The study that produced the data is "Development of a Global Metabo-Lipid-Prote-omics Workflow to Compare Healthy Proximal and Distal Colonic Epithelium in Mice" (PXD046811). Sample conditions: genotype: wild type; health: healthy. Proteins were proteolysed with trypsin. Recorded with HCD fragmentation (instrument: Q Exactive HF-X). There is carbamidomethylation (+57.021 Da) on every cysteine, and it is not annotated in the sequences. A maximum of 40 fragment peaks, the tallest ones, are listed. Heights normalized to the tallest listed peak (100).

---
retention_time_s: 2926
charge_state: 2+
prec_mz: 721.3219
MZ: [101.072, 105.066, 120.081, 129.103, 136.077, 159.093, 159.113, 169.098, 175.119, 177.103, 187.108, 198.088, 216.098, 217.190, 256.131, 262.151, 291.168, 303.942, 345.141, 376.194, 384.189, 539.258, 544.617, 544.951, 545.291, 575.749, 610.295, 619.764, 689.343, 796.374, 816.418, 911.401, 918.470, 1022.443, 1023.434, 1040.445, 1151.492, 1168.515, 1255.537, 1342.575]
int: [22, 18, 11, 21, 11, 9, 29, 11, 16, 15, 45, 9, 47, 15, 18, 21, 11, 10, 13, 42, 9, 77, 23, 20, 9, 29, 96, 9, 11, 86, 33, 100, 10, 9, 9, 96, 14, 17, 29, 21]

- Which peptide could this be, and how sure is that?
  {"VSSQEDWAYNSR": "high, 99%"}

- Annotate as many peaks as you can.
  y7 at 911.401, y8 at 1040.445, y5 at 610.295, y6 at 796.374, y4 at 539.258, int SQ at 216.098, b2 at 187.108, y3 at 376.194, a2 at 159.113, y10 at 1255.537, y9-H2O²⁺ at 575.749, immonium Q at 101.072, y11 at 1342.575, y2 at 262.151, b3-H2O at 256.131, y1 at 175.119, int SQE at 345.141, b2-H2O at 169.098, immonium Y at 136.077, y10-NH3²⁺ at 619.764, int SQ-H2O at 198.088, y8-H2O at 1022.443, immonium W at 159.093, b4-H2O at 384.189

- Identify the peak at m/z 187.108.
  The ion at m/z 187.108 is b2, corresponding to the first 2 residues (VS), charge 1+.

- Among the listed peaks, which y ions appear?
  y1, y2, y3, y4, y5, y6, y7, y8, y10 and y11.